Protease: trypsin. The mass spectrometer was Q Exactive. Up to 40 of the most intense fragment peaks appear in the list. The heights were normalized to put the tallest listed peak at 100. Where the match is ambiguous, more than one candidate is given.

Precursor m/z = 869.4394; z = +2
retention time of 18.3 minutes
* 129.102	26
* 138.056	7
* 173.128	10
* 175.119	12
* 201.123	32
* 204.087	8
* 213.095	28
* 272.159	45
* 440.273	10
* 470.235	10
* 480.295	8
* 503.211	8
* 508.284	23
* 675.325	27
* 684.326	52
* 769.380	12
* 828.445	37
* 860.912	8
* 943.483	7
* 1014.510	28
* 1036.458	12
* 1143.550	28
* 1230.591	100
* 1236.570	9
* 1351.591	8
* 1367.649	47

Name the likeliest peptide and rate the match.
TVAVHSEADSMAVHKR
Chance of being right: 0.99

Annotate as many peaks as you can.
175.119 is y1, 440.273 is y3, 828.445 is y7, 943.483 is y8, 1014.510 is y9, 1143.550 is y10, 1230.591 is y11, 1367.649 is y12, 684.326 is y12²⁺, 769.380 is y14²⁺, 201.123 is b2, 272.159 is b3, 508.284 is b5, 675.325 is y12-H2O²⁺, 173.128 is a2, 480.295 is a5, 860.912 is precursor-NH3²⁺